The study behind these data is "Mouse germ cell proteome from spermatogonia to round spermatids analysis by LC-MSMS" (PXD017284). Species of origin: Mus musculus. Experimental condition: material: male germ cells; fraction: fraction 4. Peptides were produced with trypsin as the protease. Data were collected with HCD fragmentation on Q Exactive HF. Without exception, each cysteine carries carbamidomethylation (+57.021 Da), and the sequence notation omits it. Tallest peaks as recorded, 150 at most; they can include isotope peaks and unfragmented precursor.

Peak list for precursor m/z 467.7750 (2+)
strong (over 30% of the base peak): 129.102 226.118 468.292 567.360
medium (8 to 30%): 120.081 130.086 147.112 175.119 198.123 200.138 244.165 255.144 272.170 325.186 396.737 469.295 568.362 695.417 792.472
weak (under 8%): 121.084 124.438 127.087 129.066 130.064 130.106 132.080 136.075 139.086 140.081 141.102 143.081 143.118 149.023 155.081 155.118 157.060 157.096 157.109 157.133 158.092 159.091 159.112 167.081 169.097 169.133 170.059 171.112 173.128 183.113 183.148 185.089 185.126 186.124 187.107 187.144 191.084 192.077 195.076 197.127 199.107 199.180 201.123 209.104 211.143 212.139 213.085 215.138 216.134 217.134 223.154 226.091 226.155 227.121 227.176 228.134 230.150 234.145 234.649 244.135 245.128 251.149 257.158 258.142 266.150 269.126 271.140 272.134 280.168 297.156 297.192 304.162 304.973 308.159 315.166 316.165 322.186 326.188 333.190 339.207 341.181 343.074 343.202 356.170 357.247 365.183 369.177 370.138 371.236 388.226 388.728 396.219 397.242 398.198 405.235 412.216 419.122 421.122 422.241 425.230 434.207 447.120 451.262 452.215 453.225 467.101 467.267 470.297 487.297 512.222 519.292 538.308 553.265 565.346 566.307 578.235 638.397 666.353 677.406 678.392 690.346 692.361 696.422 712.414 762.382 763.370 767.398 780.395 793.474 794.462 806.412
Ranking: {"AAPQVPVPR": "99%"}
Chemical formula: C42H71N13O11
Calculated mass: 933.5396 Da
Protein's organism: Mus musculus
Residues the ladder does not order: none
Marked peaks: 567.360 = y5, 695.417 = y6, 325.186 = int. PQV, 175.119 = y1, 255.144 = y2-NH3, 272.170 = y2, 792.472 = y7, 396.737 = y7++, 568.362 = y5 isotope, 678.392 = y6-NH3, 793.474 = y7 isotope, 388.226 = y7-NH3++, 397.242 = y7++ isotope, 158.092 = y1-NH3, 696.422 = y6 isotope, 143.081 = b2, 326.188 = int. PQV isotope, 451.262 = y4-NH3, 212.139 = a3, 234.649 = y4++, 297.156 = int. APQ, 422.241 = int. PQVP, 371.236 = y3, 157.109 = y1-H2O, 388.728 = y7-NH3++ isotope